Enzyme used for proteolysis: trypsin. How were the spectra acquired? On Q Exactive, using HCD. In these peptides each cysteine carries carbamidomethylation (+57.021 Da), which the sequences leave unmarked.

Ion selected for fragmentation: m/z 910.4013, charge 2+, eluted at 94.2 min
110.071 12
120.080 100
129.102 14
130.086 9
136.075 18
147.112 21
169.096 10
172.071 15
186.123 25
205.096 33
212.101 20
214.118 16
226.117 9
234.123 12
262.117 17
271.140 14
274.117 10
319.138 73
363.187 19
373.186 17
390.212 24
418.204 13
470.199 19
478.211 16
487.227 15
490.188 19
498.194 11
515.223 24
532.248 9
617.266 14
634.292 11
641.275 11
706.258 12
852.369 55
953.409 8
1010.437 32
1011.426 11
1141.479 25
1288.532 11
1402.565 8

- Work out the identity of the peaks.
  120.080 -> immonium F; 129.102 -> y1-H2O; 130.086 -> y1-NH3; 136.075 -> immonium Y; 147.112 -> y1; 172.071 -> int GN; 186.123 -> int NV-CO; 205.096 -> b2; 212.101 -> int PN; 214.118 -> int NV; 234.123 -> int NF-CO; 262.117 -> int NF; 271.140 -> int GNV; 319.138 -> b3; 363.187 -> y3; 390.212 -> a4; 418.204 -> b4; 478.211 -> y4; 490.188 -> int PNYD; 515.223 -> b5-NH3; 532.248 -> b5; 641.275 -> y5; 852.369 -> y7; 953.409 -> y8; 1010.437 -> y9; 1141.479 -> y10; 1288.532 -> y11

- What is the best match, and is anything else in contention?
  {"FGNVNFMGTPNYDTDK": 0.99}

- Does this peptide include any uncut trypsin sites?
  No.